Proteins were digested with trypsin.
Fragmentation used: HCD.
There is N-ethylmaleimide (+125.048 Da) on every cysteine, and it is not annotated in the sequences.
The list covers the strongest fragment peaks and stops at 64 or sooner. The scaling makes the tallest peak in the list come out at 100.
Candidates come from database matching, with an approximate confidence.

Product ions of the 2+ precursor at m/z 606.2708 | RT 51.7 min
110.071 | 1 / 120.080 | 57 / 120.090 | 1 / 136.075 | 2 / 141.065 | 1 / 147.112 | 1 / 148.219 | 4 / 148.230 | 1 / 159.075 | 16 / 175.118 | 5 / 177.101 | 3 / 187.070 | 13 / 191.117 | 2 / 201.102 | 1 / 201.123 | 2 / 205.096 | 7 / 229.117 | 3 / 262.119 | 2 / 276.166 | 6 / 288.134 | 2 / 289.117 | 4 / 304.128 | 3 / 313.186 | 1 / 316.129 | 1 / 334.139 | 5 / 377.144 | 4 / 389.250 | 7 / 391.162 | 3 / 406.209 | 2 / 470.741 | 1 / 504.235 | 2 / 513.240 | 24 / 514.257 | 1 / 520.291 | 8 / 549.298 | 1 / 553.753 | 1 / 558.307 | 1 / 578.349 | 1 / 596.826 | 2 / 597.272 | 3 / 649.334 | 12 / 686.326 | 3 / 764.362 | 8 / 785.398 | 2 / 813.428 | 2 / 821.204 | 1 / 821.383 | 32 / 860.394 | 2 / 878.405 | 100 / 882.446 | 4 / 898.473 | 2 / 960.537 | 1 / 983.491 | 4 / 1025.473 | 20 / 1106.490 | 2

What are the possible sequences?
DAFGGDEMLTR (99%)

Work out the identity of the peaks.
- y1, 175.118
- y2, 276.166
- y3, 389.250
- y4, 520.291
- y5, 649.334
- y6, 764.362
- y7, 821.383
- y8, 878.405
- y9, 1025.473
- y9^2, 513.240
- b2, 187.070
- b3, 334.139
- b4, 391.162
- y8-H2O, 860.394
- y9-H2O^2, 504.235
- b3-H2O, 316.129
- a2, 159.075
- parent-H2O^2, 597.272
- int FG-CO, 177.101
- int FG, 205.096
- int FGG, 262.119
- int FGGD, 377.144
- imm F, 120.080

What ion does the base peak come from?
You are looking at y8 at m/z 878.405, which corresponds to the last 8 residues (GGDEMLTR), charge 1+.

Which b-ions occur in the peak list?
b2, b3 and b4.

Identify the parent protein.
RHTO0S04e09538g1_1 (RHTO0S_04e09538g, A0A061ARJ7, Rhodotorula toruloides), residues 366 to 376 (shared; other genes: 2).

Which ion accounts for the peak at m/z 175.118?
At m/z 175.118: y1, corresponding to the last residue (R), charge 1+.